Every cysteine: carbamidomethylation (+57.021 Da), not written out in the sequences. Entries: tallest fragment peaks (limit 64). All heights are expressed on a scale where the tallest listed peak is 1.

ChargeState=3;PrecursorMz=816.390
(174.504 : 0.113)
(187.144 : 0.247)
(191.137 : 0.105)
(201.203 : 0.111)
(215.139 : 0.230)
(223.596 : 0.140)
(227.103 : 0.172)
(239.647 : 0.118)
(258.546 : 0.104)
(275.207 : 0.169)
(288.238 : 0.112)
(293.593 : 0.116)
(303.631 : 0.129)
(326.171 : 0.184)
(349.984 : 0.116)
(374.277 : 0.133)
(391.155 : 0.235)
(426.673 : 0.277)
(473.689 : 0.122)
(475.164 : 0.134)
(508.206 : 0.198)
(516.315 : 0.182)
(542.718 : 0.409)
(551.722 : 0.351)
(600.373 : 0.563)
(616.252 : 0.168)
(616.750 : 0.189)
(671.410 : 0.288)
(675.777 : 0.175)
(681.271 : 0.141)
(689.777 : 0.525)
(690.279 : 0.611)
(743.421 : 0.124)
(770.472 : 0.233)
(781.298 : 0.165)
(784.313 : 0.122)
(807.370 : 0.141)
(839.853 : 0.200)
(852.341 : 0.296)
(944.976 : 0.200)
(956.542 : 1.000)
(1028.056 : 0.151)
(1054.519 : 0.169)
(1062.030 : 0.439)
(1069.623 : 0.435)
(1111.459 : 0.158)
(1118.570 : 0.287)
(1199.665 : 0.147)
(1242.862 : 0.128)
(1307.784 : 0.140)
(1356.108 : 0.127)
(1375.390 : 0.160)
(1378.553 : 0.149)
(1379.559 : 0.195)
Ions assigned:
956.542 y(9)
690.279 b(12)^2+i
600.373 y(5)
689.777 b(12)^2
1069.623 y(10)
542.718 b(10)-H2O^2
551.722 b(10)^2
852.341 b(8)
671.410 y(6)
426.673 b(8)^2
391.155 b(7)^2
770.472 y(7)
508.206 b(9)^2
1379.559 b(12)+i
616.750 b(11)-H2O^2+i
326.171 int(PEV)
227.103 int(PE)
275.207 y(2)
616.252 b(11)-H2O^2
781.298 b(7)
1378.553 b(12)
374.277 y(3)
Top hit: NGYHGDHAYSFEIGEVAPEVKK (high, 99%)
Formula: C110H159N29O35; Monoisotopic mass: 2446.1553 Da; Matched intensity: 58%; Protein match: Methionine aminopeptidase (map, A5FJ24); Neutral mass: 2446.148 Da

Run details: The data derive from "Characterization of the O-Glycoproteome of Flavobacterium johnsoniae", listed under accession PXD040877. The sample was taken from Flavobacterium johnsoniae UW101. Sample details: strain: UW101; extract: SDS-PAGE gel bands, trypsin digest. Proteins were subjected to digestion with trypsin. Mass spectrometer: Orbitrap Fusion Lumos.